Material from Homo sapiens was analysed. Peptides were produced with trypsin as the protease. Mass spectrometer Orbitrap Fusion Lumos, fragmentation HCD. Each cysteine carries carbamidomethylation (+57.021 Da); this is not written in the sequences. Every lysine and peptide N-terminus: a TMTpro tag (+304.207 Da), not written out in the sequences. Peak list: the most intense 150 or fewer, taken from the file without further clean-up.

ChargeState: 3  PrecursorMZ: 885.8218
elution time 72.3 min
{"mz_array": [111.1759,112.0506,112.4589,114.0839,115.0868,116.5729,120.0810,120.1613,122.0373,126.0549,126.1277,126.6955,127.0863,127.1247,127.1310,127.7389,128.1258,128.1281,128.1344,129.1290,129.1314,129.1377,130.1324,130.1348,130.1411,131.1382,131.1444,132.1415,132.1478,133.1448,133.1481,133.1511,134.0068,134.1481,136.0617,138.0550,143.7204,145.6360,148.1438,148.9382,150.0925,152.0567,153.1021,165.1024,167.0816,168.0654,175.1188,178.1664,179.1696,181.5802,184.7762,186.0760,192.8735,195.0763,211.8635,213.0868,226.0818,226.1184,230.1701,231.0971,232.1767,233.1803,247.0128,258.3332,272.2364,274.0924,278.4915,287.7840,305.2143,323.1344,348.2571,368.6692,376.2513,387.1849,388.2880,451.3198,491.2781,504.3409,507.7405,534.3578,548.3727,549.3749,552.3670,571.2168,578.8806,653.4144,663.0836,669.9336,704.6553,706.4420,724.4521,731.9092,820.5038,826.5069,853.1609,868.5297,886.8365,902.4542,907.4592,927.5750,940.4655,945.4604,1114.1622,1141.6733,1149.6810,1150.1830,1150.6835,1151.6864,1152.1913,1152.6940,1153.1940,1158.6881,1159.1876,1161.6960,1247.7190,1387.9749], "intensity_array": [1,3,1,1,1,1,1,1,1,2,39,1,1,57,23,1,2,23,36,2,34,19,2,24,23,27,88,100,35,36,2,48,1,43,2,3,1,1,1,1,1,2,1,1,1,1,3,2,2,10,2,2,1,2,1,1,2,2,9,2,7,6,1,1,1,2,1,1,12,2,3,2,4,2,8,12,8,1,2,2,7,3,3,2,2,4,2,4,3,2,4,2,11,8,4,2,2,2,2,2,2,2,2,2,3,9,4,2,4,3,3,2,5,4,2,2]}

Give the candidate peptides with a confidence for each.
ADS(+79.97)KES(+79.97)LKATTK
Confidence: 99%

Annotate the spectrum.
451.3198 = y1; 552.3670 = y2; 653.4144 = y3; 724.4521 = y4; 578.8806 = y5++; 376.2513 = b1; 491.2781 = b2; 534.3578 = y2-H2O; 706.4420 = y4-H2O; 669.9336 = y7-H3PO4++; 348.2571 = a1; 853.1609 = p-H3PO4+++; 305.2143 = intact tag; 126.1277 = reporter; 127.1247 = reporter; 127.1310 = reporter; 128.1258 = reporter; 128.1281 = reporter; 128.1344 = reporter; 129.1290 = reporter; 129.1314 = reporter; 129.1377 = reporter; 130.1324 = reporter; 130.1348 = reporter; 130.1411 = reporter; 131.1382 = reporter; 131.1444 = reporter; 132.1415 = reporter; 132.1478 = reporter; 133.1448 = reporter; 133.1481 = reporter; 133.1511 = reporter; 134.1481 = reporter